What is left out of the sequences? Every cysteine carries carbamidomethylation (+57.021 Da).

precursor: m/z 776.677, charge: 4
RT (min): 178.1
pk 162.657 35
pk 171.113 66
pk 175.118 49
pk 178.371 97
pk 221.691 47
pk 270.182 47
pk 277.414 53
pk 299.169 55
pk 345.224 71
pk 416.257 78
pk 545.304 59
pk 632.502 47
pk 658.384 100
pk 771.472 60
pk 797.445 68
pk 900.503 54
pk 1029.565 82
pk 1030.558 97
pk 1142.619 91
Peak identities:
y1: 175.118
y3: 345.224
y4: 416.257
y5: 545.304
y6: 658.384
y7: 771.472
y8: 900.503
y9: 1029.565
y10: 1142.619
b2: 171.113
b3: 270.182
b8: 797.445
int IQG: 299.169
Top candidate: AVVLDEGLEPDLIADIQGLLEELIEAGLR
Conf.: 90%
PTMs: none
Molecular formula: C138H231N33O47
Backbone bonds with an ion: 12 of 28
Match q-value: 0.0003
Observed mass: 3102.679 Da

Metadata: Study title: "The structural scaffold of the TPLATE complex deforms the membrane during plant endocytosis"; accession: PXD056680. This one is from Arabidopsis thaliana. Digestion was done with trypsin.